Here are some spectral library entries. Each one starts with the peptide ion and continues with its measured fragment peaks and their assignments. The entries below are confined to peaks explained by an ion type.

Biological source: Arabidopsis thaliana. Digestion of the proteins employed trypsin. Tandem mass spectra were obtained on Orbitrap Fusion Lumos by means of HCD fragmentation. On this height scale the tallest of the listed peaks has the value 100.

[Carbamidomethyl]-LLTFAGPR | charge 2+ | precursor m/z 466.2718
120.081,32 [immonium F] 129.066,3 [int(AG)] 143.117,100 [a1+] 155.081,4 [int(GP)] 158.092,4 [y1-NH3+] 171.112,4 [b1+] 175.118,13 [y1+] 197.128,5 [int(LT-H2O)]
215.137,5 [int(LT)] 255.144,10 [y2-NH3+] 256.201,52 [a2+] 284.196,7 [b2+] 312.162,13 [y3-NH3+] 329.193,7 [y3+] 367.234,5 [b3-H2O+] 383.204,7 [y4-NH3+]
385.248,3 [b3+] 400.228,9 [y4+] 547.298,15 [y5+] 648.344,95 [y6+] 743.416,6 [y7-H2O+] 761.427,31 [y7+]
How sure: 90%